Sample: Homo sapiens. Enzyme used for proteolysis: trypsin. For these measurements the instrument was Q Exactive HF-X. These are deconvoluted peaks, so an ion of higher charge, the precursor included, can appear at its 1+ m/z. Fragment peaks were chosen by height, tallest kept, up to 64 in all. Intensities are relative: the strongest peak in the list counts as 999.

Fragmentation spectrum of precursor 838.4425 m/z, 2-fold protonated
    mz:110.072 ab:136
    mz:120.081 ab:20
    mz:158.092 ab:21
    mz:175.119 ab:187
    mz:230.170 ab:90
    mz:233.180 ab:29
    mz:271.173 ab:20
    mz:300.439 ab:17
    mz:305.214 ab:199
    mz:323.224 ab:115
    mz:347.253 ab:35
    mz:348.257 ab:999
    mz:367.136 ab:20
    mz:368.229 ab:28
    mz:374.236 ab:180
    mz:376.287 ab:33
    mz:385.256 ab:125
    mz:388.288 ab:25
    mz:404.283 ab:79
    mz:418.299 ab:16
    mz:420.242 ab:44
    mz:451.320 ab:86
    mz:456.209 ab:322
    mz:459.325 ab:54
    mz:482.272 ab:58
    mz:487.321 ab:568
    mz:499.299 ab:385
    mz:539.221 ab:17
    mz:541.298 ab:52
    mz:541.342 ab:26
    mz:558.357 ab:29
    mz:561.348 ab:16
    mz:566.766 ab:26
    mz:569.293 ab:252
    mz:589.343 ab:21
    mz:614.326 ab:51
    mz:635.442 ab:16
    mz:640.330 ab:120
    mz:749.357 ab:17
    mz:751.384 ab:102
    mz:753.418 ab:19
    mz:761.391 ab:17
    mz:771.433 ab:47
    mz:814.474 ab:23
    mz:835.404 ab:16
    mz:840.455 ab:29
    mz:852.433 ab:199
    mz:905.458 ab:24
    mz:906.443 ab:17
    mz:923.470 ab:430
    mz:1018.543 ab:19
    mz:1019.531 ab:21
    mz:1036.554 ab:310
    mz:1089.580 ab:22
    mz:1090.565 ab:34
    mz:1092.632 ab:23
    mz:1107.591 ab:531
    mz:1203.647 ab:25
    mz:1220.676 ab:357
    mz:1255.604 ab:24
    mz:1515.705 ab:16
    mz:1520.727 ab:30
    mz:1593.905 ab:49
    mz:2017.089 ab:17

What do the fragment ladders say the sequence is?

The 2+ precursor at m/z 838.4425 corresponds to a neutral mass of 1674.870 Da.

From a start of water plus a proton (19.018), the y ions read from the C-terminal end:
y1 175.119: +156.101 = R
y3 385.256: +210.137 = maybe L/I + P; order not shown
y4 499.299: +114.043 = N
y5 614.326: +115.027 = D
y6 751.384: +137.058 = H
y7 852.433: +101.049 = T
y8 923.470: +71.037 = A
y9 1036.554: +113.084 = L/I
y10 1107.591: +71.037 = A
y11 1220.676: +113.085 = L/I
End of the y ladder to MH+: 455.20 = C(+47.98) with the terminal +304.21

Start at 1.007 (a proton) and follow the b series from the N-terminus:
b1 456.209: +455.202 = C(+47.98) with the terminal +304.21
b2 569.293: +113.084 = L/I
b3 640.330: +71.037 = A
b4 753.418: +113.088 = L/I

So far the sequence reads [TMTpro]-C[Trioxidation]LALATHDN(210.137 Da)R, with masses in place of the unread parts. Leu and Ile weigh the same, so both are written L.

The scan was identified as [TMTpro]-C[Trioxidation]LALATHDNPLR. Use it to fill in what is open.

210.137 Da is PL, whose residues add up to 210.137.
Whole peptide: calculated 1674.868 Da, measured 1674.870.

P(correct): 90%
Ion assignments: 110.072 = imm(H) | 158.092 = y1-NH3 | 175.119 = y1 | 271.173 = y2-NH3 | 305.214 = intact tag | 367.136 = internal HDN | 368.229 = y3-NH3 | 385.256 = y3 | 456.209 = b1 | 482.272 = y4-NH3 | 499.299 = y4 | 541.298 = a2 | 569.293 = b2 | 614.326 = y5 | 640.330 = b3 | 751.384 = y6 | 753.418 = b4 | 835.404 = y7-NH3 | 852.433 = y7 | 905.458 = y8-H2O | 906.443 = y8-NH3 | 923.470 = y8 | 1018.543 = y9-H2O | 1019.531 = y9-NH3 | 1036.554 = y9 | 1089.580 = y10-H2O | 1090.565 = y10-NH3 | 1107.591 = y10 | 1203.647 = y11-NH3 | 1220.676 = y11